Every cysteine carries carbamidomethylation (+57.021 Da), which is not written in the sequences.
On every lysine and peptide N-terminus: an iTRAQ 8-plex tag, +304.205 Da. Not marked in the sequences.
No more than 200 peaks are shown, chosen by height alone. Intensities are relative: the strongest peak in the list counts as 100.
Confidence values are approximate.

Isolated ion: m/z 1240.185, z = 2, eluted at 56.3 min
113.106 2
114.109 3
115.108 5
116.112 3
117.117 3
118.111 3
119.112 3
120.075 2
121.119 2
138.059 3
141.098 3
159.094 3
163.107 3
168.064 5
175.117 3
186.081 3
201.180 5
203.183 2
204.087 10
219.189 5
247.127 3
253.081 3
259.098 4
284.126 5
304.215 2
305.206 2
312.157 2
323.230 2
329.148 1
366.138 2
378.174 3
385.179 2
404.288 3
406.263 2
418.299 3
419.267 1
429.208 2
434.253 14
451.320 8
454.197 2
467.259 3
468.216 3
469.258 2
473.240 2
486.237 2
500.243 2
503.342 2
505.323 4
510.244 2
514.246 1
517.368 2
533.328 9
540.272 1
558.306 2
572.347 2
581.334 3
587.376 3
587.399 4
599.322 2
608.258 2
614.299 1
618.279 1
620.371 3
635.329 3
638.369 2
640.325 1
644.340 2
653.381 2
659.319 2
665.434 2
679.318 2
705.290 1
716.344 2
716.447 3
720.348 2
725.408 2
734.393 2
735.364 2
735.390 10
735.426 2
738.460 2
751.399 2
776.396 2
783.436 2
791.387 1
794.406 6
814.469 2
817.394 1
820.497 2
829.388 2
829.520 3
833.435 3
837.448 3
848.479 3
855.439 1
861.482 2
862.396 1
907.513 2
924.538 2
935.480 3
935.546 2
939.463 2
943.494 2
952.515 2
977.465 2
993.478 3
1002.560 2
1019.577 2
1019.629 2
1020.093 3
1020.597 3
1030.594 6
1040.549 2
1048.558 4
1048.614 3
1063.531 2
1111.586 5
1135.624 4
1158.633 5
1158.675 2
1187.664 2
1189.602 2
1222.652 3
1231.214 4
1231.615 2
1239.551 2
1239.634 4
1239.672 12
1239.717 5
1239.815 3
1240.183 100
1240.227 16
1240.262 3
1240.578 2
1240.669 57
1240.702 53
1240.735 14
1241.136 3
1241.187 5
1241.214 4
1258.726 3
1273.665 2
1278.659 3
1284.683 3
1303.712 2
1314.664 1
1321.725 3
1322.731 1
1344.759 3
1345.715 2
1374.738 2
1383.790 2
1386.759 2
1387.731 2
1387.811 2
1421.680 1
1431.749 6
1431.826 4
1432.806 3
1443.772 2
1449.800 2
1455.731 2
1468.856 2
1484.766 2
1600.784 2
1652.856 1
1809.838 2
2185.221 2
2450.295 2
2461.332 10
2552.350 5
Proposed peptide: EVSDLSLSSVQSNIESLVLR 99%
Modified residues: only the fixed ones; Calculated mass: 2478.3484 Da; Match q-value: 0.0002
Peak identities: y1 at 175.117, y5 at 587.399, y6 at 716.447, y7 at 829.520, y9 at 1030.594, y10 at 1158.675, y12 at 1344.759, b1 at 434.253, b2 at 533.328, b3 at 620.371, b4 at 735.390, b5 at 848.479, b8 at 1135.624, b9 at 1222.652, b10 at 1321.725, b11 at 1449.800, b10-H2O at 1303.712, b11-H2O at 1431.749, a1 at 406.263, a2 at 505.323, prec++ at 1240.183, reporter ion at 113.106, reporter ion at 114.109, reporter ion at 115.108, reporter ion at 116.112, reporter ion at 117.117, reporter ion at 118.111, reporter ion at 119.112, reporter ion at 121.119, b10 isotope at 1322.731

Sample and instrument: The sample was prepared from Arachis hypogaea. Sample conditions: run type: fraction series; material: shell; extract: high-pH reversed-phase peptide fraction; itraq channels: mixed treatment conditions. The protease used was trypsin. The experiment used TripleTOF 5600 as its mass spectrometer.